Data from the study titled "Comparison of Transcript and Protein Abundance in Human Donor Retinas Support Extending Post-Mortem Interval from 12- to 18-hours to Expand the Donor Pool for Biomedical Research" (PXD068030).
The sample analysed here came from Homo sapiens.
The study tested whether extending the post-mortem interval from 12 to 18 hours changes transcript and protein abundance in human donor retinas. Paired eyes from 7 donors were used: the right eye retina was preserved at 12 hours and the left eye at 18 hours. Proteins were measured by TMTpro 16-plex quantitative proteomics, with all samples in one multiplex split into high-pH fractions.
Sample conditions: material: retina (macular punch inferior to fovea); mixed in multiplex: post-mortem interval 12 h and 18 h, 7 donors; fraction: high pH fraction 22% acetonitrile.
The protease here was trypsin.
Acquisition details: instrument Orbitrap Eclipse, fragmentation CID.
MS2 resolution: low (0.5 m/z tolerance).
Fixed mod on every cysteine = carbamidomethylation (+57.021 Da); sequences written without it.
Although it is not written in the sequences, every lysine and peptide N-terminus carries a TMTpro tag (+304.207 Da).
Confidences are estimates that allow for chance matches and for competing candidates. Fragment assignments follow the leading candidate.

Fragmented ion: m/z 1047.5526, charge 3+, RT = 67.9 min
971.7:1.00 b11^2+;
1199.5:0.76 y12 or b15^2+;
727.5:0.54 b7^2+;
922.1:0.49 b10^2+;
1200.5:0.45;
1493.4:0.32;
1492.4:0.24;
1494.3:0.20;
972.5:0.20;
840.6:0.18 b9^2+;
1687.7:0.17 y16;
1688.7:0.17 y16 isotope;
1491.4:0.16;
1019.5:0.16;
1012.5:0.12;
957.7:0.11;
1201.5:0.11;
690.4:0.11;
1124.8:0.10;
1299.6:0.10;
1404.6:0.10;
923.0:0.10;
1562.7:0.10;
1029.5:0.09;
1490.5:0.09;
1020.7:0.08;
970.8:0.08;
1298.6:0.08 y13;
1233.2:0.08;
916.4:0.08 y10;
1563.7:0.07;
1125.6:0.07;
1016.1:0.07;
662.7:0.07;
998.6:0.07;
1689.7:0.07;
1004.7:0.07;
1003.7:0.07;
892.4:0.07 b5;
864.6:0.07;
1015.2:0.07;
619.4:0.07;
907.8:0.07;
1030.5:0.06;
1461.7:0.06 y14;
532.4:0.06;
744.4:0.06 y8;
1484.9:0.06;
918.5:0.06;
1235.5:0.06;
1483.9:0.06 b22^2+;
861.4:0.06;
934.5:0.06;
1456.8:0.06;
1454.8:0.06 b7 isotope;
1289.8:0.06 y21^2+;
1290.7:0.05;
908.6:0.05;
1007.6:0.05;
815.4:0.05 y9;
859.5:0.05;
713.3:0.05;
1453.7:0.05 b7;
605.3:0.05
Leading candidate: EESLEKEPEYVPWTATSGPGGIR
Est. probability: 0.99
Also possible: none close
Modified residues: only the fixed ones
Chemical formula: C128[13C]14H220N30[15N]4O45
Calculated monoisotopic mass: 3139.6323 Da
Intensity explained: 46%
Cleavages seen: 10 of 22
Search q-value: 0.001
Protein: Nuclear pore complex protein Nup133 (NUP133, Q8WUM0)
Species: Homo sapiens
Precursor neutral mass: 3139.636 Da